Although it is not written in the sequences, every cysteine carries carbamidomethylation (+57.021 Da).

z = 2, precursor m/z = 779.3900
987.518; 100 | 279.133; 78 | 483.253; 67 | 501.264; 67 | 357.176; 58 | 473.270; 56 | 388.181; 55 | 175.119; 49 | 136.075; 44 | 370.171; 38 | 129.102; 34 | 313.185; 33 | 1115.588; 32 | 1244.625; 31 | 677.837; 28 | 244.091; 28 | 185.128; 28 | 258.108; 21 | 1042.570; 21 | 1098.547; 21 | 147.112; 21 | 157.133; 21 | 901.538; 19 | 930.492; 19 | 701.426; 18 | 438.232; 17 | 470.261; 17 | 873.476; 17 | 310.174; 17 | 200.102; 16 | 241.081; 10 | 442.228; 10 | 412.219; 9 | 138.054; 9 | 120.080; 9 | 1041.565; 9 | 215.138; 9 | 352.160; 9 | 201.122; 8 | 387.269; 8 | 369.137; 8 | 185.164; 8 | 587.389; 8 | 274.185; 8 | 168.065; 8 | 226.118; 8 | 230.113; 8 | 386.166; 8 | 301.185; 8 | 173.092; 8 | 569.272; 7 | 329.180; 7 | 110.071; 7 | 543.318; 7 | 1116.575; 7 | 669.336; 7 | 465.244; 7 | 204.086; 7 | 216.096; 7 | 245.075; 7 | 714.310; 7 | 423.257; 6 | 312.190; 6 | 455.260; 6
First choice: LAQEQGGGDNSLLVR picked at isotope +1 (confidence 0.90)
Modified residues: none | Formula: C64H109N21O24 | Calculated monoisotopic mass: 1555.7954 Da | Bonds covered: 11 of 14 | Protein: Vacuolar protein sorting-associated protein 51 homolog (VPS51, Q9UID3) | Protein positions: 356-370 | Taxon: Homo sapiens | Order not fixed by the main ion series: L1-A2, G8-D9, S11-L12
Fragment ions:
157.133: a2
175.119: y1
185.128: b2
274.185: y2
313.185: b3
386.166: int QEQ
387.269: y3
442.228: b4
587.389: y5
677.837: y13-18^2+
701.426: y6
873.476: y8
930.492: y9
987.518: y10
1098.547: y11-17
1115.588: y11
1244.625: y12

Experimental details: This one is from Homo sapiens. The sample: material: cultured cells; medium: RPMI 1640 with 10% fetal calf serum. The proteins were cleaved with trypsin. The method of fragmentation was HCD.